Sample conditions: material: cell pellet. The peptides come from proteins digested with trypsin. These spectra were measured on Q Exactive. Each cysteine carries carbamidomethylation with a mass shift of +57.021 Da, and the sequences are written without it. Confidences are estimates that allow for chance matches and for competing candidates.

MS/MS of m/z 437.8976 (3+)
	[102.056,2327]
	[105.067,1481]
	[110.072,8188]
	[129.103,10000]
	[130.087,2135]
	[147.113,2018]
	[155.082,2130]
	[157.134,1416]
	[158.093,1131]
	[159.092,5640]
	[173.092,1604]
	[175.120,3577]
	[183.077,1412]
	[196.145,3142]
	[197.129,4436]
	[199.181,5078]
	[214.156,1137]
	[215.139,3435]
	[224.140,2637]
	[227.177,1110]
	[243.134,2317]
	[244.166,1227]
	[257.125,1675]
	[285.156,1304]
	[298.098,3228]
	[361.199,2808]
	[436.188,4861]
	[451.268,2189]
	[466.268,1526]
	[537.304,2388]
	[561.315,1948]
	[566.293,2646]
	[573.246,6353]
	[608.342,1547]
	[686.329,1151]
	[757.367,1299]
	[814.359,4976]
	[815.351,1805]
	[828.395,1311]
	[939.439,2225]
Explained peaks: imm(E) 102.056 | imm(H) 110.072 | y1-H2O 129.103 | y1-NH3 130.087 | y1 147.113 | a2 214.156 | b2-H2O 224.140 | y3 436.188 | b4-H2O 466.268 | b5-H2O 537.304 | y4 573.246 | b6-H2O 608.342 | y5 686.329 | y6 757.367 | y8-H2O 939.439
Assignment: QLLEAALHCEK, 99%
Formula: C56H94N16O18S
Theoretical neutral mass: 1310.6653 Da
Error: +4.3 ppm
Explained intensity: 44%
Cleavages seen: 5 of 10
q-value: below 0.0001